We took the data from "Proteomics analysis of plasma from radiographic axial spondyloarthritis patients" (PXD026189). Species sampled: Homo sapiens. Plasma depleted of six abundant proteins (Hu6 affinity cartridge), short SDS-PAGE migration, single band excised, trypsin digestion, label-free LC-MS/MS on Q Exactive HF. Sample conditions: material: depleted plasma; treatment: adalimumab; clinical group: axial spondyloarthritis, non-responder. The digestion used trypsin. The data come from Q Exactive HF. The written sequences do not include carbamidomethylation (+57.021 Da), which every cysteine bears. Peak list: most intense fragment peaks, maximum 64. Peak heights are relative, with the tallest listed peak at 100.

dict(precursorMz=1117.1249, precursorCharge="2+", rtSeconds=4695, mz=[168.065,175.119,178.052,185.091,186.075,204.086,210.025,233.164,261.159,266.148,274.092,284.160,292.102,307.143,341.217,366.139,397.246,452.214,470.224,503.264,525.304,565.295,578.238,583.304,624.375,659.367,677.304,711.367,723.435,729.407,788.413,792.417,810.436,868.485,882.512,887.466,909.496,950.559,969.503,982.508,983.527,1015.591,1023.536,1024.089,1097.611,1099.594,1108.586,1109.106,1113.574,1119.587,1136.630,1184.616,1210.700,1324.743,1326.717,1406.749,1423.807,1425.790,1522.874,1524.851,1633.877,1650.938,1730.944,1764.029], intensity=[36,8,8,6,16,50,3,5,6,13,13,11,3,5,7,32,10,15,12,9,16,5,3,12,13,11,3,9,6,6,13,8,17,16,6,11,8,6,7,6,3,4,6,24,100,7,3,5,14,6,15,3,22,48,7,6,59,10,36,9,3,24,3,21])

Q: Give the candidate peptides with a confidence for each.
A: GQ(deam)PSVLQVVNLPIVERPVCK
Confidence in the match: 0.98

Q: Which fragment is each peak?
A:
m/z 185.091: int. PS
m/z 266.148: int. PSV-H2O
m/z 284.160: int. PSV
m/z 307.143: y2
m/z 341.217: int. VLQ
m/z 397.246: int. PSVL
m/z 452.214: b5-H2O
m/z 470.224: b5
m/z 503.264: y4
m/z 525.304: int. PSVLQ
m/z 565.295: b6-H2O
m/z 583.304: b6
m/z 659.367: y5
m/z 711.367: b7
m/z 788.413: y6
m/z 792.417: b8-H2O
m/z 810.436: b8
m/z 882.512: y15 2+
m/z 887.466: y7
m/z 909.496: b9
m/z 983.527: y8-NH3
m/z 1023.536: b10
m/z 1024.089: y18 2+
m/z 1097.611: y9
m/z 1136.630: b11
m/z 1210.700: y10
m/z 1324.743: y11
m/z 1423.807: y12
m/z 1522.874: y13
m/z 1650.938: y14
m/z 1764.029: y15

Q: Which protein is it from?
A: Prothrombin (F2, P00734), residues 518 to 537.